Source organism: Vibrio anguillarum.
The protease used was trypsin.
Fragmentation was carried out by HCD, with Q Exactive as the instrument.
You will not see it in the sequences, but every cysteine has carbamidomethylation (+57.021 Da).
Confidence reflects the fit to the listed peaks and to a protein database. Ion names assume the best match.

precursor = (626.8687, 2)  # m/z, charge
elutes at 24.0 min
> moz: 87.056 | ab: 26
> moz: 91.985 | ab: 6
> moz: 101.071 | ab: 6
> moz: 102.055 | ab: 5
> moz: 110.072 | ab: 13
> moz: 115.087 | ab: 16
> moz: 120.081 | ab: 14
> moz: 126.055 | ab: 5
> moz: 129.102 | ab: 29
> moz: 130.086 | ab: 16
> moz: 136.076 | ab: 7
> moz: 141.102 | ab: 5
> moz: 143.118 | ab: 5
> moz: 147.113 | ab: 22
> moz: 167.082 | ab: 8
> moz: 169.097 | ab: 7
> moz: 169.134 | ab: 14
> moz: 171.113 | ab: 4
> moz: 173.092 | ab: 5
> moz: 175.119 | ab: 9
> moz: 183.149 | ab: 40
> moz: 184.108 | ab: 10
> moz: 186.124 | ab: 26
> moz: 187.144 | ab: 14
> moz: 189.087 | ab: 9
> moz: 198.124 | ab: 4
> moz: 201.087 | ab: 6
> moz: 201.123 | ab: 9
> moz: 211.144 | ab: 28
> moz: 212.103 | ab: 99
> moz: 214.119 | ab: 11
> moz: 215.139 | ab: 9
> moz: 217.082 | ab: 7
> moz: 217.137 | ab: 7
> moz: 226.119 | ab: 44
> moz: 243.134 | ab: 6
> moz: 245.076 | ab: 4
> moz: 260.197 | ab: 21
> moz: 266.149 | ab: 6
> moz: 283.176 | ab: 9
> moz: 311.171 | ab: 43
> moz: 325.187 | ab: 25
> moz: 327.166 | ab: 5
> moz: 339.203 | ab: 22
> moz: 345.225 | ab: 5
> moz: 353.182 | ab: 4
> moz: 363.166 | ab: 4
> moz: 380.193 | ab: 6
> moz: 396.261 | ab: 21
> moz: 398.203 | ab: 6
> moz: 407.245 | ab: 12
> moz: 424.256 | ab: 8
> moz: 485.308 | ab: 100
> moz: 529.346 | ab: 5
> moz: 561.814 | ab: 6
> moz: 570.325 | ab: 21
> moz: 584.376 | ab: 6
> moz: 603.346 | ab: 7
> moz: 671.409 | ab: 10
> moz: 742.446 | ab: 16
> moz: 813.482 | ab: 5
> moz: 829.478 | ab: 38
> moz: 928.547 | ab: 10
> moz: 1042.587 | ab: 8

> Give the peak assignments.
y1+	147.11
y2+	260.20
y4+	485.31
y5+	584.38
y6+	671.41
y7+	742.45
y8+	829.48
y9+	928.55
y10+	1042.59
y11++	570.33
b2+	211.14
b3+	325.19
b4+	424.26
y1-H2O+	129.10
y1-NH3+	130.09
y11-NH3++	561.81
a2+	183.15
a4+	396.26
int. PNV	311.17
int. PQL	339.20
int. PNVS	398.20
N immonium	87.06
Q immonium	101.07

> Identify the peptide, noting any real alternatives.
LPNVSASVPQLK
Assignment confidence: 0.99
Lower-ranked matches: none in contention